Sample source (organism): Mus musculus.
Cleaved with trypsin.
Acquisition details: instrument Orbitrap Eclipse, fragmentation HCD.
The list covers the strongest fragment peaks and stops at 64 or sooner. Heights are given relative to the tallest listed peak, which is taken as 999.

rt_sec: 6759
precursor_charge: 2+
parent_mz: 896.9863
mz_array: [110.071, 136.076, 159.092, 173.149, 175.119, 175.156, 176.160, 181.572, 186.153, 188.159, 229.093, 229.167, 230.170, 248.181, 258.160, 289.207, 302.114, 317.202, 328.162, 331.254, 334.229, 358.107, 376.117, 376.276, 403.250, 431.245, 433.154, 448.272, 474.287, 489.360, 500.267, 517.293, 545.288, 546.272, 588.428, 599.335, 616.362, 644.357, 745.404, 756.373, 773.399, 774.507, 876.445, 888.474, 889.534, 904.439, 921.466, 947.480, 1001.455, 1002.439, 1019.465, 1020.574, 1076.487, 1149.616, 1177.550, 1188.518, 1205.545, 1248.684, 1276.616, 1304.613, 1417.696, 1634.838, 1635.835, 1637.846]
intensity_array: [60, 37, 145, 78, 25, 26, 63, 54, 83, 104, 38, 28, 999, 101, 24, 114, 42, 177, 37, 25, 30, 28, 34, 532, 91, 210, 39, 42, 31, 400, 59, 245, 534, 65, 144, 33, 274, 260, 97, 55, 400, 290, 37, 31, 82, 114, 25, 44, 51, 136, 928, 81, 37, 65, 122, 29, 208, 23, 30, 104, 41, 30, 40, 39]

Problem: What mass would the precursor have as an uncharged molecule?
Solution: From (m/z − 1.00728) × 2 we get 1791.958 Da.

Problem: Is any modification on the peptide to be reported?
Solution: Yes: a TMT 6/10/11-plex tag on the N-terminus and a TMT 6/10/11-plex tag on K11.

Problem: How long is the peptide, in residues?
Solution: It contains 11 residues.

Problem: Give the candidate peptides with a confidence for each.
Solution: [+229.1629]-SNNVEMDWVLK[+229.1629]
Posterior probability: 0.99
Other contenders: none

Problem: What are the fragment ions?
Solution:
Imm-W: 159.092
internal NN: 229.093
whole tag: 230.170
a1: 289.207
internal DW: 302.114
b1: 317.202
internal NNV: 328.162
internal EMD-H2O: 358.107
internal EMD: 376.117
y1: 376.276
a2: 403.250
b2: 431.245
internal MDW: 433.154
y2: 489.360
a3: 517.293
b3: 545.288
y3: 588.428
a4: 616.362
b4: 644.357
a5: 745.404
b5-NH3: 756.373
b5: 773.399
y4: 774.507
a6: 876.445
prec-NH3 2+: 888.474
y5: 889.534
b6: 904.439
b7-H2O: 1001.455
b7-NH3: 1002.439
b7: 1019.465
y6: 1020.574
y7: 1149.616
a8: 1177.550
b8-NH3: 1188.518
b8: 1205.545
y8: 1248.684
a9: 1276.616
b9: 1304.613
b10: 1417.696

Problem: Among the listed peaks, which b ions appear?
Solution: b1, b2, b3, b4, b5, b6, b7, b8, b9 and b10.

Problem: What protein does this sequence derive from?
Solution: Heterogeneous nuclear ribonucleoprotein H (Hnrnph1, O35737), residues 88 to 98.

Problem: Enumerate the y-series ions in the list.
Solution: y1, y2, y3, y4, y5, y6, y7 and y8.

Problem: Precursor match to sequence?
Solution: Computed m/z 896.9870, giving -0.8 ppm error.